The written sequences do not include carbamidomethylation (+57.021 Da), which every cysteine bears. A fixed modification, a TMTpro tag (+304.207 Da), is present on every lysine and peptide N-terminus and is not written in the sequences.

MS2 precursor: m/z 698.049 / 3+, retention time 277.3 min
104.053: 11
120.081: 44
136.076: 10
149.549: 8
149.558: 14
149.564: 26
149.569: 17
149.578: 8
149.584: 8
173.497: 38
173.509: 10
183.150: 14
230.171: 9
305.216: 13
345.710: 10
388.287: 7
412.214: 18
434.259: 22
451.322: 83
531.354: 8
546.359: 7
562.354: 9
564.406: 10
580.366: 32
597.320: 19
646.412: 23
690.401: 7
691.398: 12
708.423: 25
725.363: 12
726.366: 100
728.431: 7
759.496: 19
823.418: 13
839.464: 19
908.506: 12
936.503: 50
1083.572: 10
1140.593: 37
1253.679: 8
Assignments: [(451.322, "y1"), (580.366, "y2"), (708.423, "y3"), (839.464, "y4"), (434.259, "b1"), (597.320, "b2"), (726.366, "b3"), (823.418, "b4"), (936.503, "b5"), (1083.572, "b6"), (1140.593, "b7"), (1253.679, "b8"), (562.354, "y2-H2O"), (691.398, "y3-NH3"), (345.710, "y3-H2O^2"), (908.506, "a5"), (104.053, "Imm-M"), (120.081, "Imm-F"), (136.076, "Imm-Y"), (305.216, "whole tag")]
Plausible peptides:
* EYEPIFGLMQEK | 0.99
Elemental formula: C84[13C]14H152N16[15N]4O27S
Monoisotopic mass: 2091.1208 Da
Backbone bonds with an ion: 11 of 11
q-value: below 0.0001
Organism: Mus musculus
Measured neutral mass: 2091.125 Da
Order not fixed by the main ion series: none

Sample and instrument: The sample analysed here came from Mus musculus. The peptides come from proteins digested with trypsin. Fragmentation by HCD; spectra measured on Orbitrap Fusion.